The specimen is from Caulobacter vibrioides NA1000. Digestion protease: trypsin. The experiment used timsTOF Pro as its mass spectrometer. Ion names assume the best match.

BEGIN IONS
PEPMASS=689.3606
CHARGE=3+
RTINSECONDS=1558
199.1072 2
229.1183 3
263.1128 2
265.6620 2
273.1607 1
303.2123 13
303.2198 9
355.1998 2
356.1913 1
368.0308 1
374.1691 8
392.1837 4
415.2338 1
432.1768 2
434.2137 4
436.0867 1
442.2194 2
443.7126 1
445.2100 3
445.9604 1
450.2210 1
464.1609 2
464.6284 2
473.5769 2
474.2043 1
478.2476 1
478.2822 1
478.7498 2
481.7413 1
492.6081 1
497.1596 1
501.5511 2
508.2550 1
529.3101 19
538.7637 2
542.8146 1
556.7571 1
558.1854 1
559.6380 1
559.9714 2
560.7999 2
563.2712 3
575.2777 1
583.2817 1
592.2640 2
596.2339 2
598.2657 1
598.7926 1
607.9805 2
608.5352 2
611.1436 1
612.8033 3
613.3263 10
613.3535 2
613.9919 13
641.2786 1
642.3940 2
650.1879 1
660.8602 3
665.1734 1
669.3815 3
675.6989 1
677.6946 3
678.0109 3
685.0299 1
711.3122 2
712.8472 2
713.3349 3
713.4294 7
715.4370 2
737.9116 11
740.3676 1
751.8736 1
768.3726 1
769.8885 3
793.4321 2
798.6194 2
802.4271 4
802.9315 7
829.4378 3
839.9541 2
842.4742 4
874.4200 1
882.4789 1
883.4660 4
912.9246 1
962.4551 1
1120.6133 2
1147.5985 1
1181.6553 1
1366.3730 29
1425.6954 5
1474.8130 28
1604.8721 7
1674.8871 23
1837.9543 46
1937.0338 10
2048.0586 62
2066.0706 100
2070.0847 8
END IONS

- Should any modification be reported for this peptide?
  No, there is none to report.

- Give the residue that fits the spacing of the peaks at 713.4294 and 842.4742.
  Between the peaks lies a gap of 129.0448, matching glutamate (E), for which the residue mass is 129.0426.

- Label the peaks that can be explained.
  303.2123 = y2 +KR; 529.3101 = y4 +PE; 642.3940 = y5 +I; 713.4294 = y6 +A; 842.4742 = y7 +E; 478.2822 = y8^2 +L; 1181.6553 = y10 +PE; 669.3815 = y11^2 +R; 1474.8130 = y12 +H; 737.9116 = y12^2; 802.4271 = y13^2 +E; 1674.8871 = y14 +A; 1837.9543 = y15 +Y; 613.3263 = y15^3; 1937.0338 = y16 +V; 229.1183 = b2 +EV; 392.1837 = b3 +Y; 592.2640 = b5 +AE; 612.8033 = b10^2; 712.8472 = b12^2 +EA; 415.2338 = y3-17; 660.8602 = y11-17^2; 793.4321 = y13-18^2; 829.4378 = y14-17^2; 374.1691 = b3-18; 445.2100 = b4-18; 711.3122 = b6-18; 434.2137 = b7-18^2; 2066.0706 = p; 355.1998 = int(PEK); 802.9315 = y13^2 isotope

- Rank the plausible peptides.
  EVYAEHRPELEAIPEKR (prob. 0.99)